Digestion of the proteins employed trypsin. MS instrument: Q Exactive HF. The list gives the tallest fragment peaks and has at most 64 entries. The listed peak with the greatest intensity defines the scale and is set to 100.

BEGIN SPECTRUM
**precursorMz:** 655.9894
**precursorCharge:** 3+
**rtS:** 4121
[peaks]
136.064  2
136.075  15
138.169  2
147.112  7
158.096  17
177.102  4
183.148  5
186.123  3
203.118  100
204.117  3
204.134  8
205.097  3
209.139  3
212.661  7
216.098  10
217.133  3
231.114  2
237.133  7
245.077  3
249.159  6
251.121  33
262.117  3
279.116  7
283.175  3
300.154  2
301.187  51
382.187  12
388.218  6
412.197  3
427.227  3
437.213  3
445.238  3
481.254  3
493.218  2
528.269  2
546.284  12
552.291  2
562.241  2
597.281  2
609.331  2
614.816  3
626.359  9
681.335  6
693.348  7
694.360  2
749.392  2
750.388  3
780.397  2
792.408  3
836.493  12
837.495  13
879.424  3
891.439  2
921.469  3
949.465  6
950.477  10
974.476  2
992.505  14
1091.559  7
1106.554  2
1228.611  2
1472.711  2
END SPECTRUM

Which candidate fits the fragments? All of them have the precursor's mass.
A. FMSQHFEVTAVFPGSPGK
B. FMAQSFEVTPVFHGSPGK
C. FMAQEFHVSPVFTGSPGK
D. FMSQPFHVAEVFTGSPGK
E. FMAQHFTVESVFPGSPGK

Answer: D
Matched b and y fragment ions: 6 for A, 6 for B, 8 for C, 13 for D and 7 for E.

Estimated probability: 99%
Annotation:
y1: 147.11
y2-H2O: 186.12
y2: 204.13
a2: 251.12
b2: 279.12
y3-H2O: 283.18
internal VAE: 300.15
y3: 301.19
internal PFH: 382.19
y4: 388.22
y5-H2O: 427.23
internal HVAE: 437.21
y5: 445.24
internal PFHV: 481.25
y6-H2O: 528.27
y6: 546.28
internal PFHVA: 552.29
y12++: 614.82
internal PFHVAE: 681.34
y7: 693.35
y15-NH3++: 792.41
y9: 921.47
y10-H2O: 974.48
y10: 992.51
y11: 1091.56
y12: 1228.61